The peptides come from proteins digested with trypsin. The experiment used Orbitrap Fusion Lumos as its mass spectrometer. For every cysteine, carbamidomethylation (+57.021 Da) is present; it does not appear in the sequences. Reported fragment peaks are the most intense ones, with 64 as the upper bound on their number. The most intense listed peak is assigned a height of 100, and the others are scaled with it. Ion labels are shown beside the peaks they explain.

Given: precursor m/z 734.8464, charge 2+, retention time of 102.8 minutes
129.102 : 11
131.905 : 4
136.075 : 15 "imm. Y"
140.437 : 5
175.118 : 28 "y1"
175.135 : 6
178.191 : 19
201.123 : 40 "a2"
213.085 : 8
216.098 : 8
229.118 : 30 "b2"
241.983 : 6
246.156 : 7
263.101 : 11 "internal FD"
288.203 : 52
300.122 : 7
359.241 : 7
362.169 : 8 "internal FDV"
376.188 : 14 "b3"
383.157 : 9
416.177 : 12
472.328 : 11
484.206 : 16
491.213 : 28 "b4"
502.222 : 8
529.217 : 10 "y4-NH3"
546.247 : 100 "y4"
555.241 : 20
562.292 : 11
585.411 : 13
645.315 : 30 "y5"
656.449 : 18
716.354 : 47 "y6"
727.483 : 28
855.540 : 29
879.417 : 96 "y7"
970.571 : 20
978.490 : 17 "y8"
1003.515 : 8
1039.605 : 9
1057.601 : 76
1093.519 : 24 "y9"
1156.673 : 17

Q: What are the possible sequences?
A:
1. DLFDVYAVPCNR: 0.99

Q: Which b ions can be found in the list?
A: b2, b3 and b4.

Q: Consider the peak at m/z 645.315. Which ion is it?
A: m/z 645.315, ion y5, the last 5 residues (VPCNR), charge 1+.

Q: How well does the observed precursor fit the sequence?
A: Error -2.3 ppm vs. calculated m/z 734.8481.